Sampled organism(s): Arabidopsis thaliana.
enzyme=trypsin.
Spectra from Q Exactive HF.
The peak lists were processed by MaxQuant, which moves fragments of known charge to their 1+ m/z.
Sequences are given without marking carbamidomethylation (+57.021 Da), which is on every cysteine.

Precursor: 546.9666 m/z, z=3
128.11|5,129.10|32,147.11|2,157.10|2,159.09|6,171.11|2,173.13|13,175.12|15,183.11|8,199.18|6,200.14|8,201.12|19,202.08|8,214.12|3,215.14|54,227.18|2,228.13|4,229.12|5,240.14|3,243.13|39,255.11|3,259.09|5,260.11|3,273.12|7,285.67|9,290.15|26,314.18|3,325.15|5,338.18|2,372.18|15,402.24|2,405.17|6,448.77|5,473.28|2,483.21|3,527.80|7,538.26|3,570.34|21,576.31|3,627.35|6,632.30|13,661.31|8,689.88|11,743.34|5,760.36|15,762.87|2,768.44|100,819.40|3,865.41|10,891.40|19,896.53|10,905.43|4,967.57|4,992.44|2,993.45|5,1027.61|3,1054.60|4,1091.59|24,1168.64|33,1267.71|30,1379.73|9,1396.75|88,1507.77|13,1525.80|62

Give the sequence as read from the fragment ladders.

Converting the precursor at m/z 546.9666 (3+) to neutral mass gives 1637.878 Da.

Beginning at water plus a proton (19.018), read the y ions from the C-terminus:
y1 175.12: +156.10 = R
y3 402.24: +227.12 = tentatively A + R, or L/I + N, or Q + V, order unknown
y4 473.28: +71.04 = A
y5 570.34: +97.06 = P
y7 768.44: +198.10 = tentatively P + T, order unknown
y8 896.53: +128.09 = K
y9 967.57: +71.04 = A
y10 1054.60: +87.03 = S
y11 1168.64: +114.04 = N
y12 1267.71: +99.07 = V
y13 1396.75: +129.04 = E
y14 1525.80: +129.05 = E
Gap from the last y ion to MH+: 113.09 = L/I

b series from the N-terminal end, starting value H+ (1.007):
b2 243.13: +242.12 = tentatively E + L/I, or K + N, order unknown
b3 372.18: +129.05 = E

From these steps alone: LEEVNSAK(198.10 Da)PA(227.12 Da)R. I and L are not distinguished.

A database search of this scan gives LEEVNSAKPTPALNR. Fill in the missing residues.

PT accounts for the 198.10 gap (calc. 198.100).
LN accounts for the 227.12 gap (calc. 227.127).
Its calculated mass is 1637.874 Da, and the precursor gives 1637.878.

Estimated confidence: confident
Peak annotations: [(175.12, "y1 +R"), (402.24, "y3 +LN"), (473.28, "y4 +A"), (570.34, "y5 +P"), (285.67, "y5(2+)"), (768.44, "y7 +PT"), (896.53, "y8 +K"), (448.77, "y8(2+)"), (967.57, "y9 +A"), (1054.60, "y10 +S"), (527.80, "y10(2+)"), (1168.64, "y11 +N"), (1267.71, "y12 +V"), (1396.75, "y13 +E"), (1525.80, "y14 +E"), (243.13, "b2 +LE"), (372.18, "b3 +E"), (576.31, "y11-17(2+)"), (1379.73, "y13-17"), (689.88, "y13-18(2+)"), (1507.77, "y14-18"), (215.14, "a2"), (200.14, "int(AK)"), (201.12, "int(EV-28)"), (202.08, "int(NS)"), (214.12, "int(VN)"), (228.13, "int(LN)"), (229.12, "int(EV)"), (255.11, "int(NSA-18)"), (259.09, "int(EE)"), (273.12, "int(NSA)")]